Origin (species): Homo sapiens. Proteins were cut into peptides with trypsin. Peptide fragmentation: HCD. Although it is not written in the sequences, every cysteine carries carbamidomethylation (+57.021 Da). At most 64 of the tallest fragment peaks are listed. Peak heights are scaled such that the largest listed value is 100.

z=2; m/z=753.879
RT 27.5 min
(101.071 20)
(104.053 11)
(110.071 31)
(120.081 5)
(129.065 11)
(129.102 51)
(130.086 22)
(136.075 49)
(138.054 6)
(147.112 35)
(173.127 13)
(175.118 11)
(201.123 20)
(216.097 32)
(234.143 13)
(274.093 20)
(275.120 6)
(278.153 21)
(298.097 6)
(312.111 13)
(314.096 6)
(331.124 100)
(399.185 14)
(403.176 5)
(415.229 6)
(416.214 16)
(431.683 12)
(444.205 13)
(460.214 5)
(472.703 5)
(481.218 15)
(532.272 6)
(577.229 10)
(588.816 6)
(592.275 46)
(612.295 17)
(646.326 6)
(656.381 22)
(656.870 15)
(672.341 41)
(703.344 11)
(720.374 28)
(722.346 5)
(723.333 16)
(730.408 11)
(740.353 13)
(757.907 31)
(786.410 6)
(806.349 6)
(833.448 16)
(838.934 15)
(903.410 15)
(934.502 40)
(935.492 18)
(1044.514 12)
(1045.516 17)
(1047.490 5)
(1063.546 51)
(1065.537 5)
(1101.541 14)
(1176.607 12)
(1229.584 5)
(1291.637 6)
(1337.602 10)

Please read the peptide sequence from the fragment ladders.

Precursor m/z 753.879 at 2+ works out to 1505.743 Da neutral mass.

For the y series, read from the C-terminus and start from water plus a proton (19.018):
y1 147.112: +128.094 = K
y2 278.153: +131.041 = M
y? 592.275: +314.122 = perhaps Q + W (order unknown)
y? 720.374: +128.099 = K
y? 833.448: +113.074 = L/I
y? 934.502: +101.054 = T
y? 1063.546: +129.044 = E
Step from the final y ion to the whole peptide (MH+): 443.20 = an unassigned stretch

In the b series, reading runs from the N-terminus and begins at a proton (1.007):
b2 216.097: +215.090 = perhaps N + T, or Q + S (order unknown)
b3 331.124: +115.027 = D
b4 444.205: +113.081 = L/I
b? 1101.541: +657.336 = an unassigned stretch
b? 1229.584: +128.043 = Q
Beyond the last b ion, up to the whole peptide (MH+, less water): 259.16 = an unassigned stretch

Between the cleavages of b 1101.541 and y 592.275, by the precursor mass: 186.06 = perhaps A + D, or E + G (order unknown)

Together the steps give [215.090]DLETLK[186.06]QMK, with each open stretch written as its mass. L is written for L/I.

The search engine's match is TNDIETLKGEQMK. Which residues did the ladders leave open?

215.090 = TN (calculated 215.091)
186.06 = GE (calculated 186.064)
The whole peptide comes to 1505.740 Da, against 1505.743 measured.

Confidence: secure
Peak identities: 101.071 = immonium Q; 104.053 = immonium M; 129.102 = y1-H2O; 130.086 = y1-NH3; 147.112 = y1; 216.097 = b2; 278.153 = y2; 314.096 = b3-NH3; 331.124 = b3; 416.214 = a4; 444.205 = b4; 532.272 = y9²⁺; 588.816 = y10²⁺; 592.275 = y5; 646.326 = y11²⁺; 703.344 = y12²⁺; 720.374 = y6; 833.448 = y7; 934.502 = y8; 1045.516 = y9-H2O; 1063.546 = y9; 1101.541 = b10; 1176.607 = y10; 1229.584 = b11; 1291.637 = y11